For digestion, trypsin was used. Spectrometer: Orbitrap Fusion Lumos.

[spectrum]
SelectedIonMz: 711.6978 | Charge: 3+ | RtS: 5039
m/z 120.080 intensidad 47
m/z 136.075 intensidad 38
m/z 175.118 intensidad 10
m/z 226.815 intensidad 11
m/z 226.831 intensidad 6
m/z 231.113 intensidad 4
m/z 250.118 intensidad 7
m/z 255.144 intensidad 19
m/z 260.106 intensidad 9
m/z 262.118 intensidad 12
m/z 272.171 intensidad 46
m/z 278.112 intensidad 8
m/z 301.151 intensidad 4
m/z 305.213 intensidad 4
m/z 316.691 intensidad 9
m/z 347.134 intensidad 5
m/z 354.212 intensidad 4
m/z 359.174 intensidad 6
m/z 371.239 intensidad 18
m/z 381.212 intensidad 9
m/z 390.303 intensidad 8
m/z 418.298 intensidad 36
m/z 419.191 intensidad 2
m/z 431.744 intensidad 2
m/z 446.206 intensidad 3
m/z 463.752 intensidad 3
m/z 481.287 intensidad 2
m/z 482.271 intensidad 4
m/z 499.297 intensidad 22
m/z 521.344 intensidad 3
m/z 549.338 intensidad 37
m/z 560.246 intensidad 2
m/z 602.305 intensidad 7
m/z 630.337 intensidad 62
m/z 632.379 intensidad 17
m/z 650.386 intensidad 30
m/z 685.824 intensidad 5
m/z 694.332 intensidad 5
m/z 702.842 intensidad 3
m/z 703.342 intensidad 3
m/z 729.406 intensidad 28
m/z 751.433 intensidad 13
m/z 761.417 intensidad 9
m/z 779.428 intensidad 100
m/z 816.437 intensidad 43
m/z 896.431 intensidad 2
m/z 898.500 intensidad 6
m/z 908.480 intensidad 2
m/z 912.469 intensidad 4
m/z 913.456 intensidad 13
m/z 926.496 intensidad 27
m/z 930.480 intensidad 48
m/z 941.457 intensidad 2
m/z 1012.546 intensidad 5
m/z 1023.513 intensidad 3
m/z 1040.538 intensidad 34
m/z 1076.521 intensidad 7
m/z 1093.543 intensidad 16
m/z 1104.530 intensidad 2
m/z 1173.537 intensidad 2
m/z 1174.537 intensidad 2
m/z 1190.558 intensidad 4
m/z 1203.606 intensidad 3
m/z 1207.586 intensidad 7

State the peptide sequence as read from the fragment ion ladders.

The precursor is at m/z 711.6978, its charge is 3+, and its neutral mass is 2132.072 Da.

Reading the y ions from the C-terminus, with water plus a proton (19.018) as the start:
y1 175.118: +156.100 = R
y2 272.171: +97.053 = P
y3 371.239: +99.068 = V
y4 499.297: +128.058 = Q
y5 630.337: +131.040 = M
y6 729.406: +99.069 = V
y7 816.437: +87.031 = S
y8 930.480: +114.043 = N
y9 1093.543: +163.063 = Y
y10 1207.586: +114.043 = N
From the last y ion to the whole peptide (MH+): 925.49 = an unread stretch

b series, reading in from the N-terminus, initial value a proton (1.007):
b1 418.298: +417.291 = L/I with the terminal +304.21
b2 549.338: +131.040 = M
b3 650.386: +101.048 = T
b4 779.428: +129.042 = E
b5 926.496: +147.068 = F
b6 1040.538: +114.042 = N
b7 1203.606: +163.068 = Y

Match = [TMTpro]-LMTEFNYNSVMQVPR, mass (calc.) = 2132.072 Da. The steps do not tell L from I, so the letters chosen there are not shown by the ladders.

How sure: near certain
Fragment matches: 120.080 (immonium F), 136.075 (immonium Y), 175.118 (y1), 250.118 (NY-CO internal), 255.144 (y2-NH3), 260.106 (MQ internal), 262.118 (FN internal), 272.171 (y2), 278.112 (NY internal), 301.151 (NSV internal), 305.213 (tag ion), 354.212 (y3-NH3), 359.174 (VMQ internal), 371.239 (y3), 390.303 (a1), 418.298 (b1), 446.206 (SVMQ internal), 481.287 (y4-H2O), 482.271 (y4-NH3), 499.297 (y4), 521.344 (a2), 549.338 (b2), 630.337 (y5), 632.379 (b3-H2O), 650.386 (b3), 729.406 (y6), 751.433 (a4), 761.417 (b4-H2O), 779.428 (b4), 816.437 (y7), 898.500 (a5), 908.480 (b5-H2O), 912.469 (y8-H2O), 913.456 (y8-NH3), 926.496 (b5), 930.480 (y8), 1012.546 (a6), 1023.513 (b6-NH3), 1040.538 (b6), 1076.521 (y9-NH3), 1093.543 (y9), 1190.558 (y10-NH3), 1203.606 (b7), 1207.586 (y10)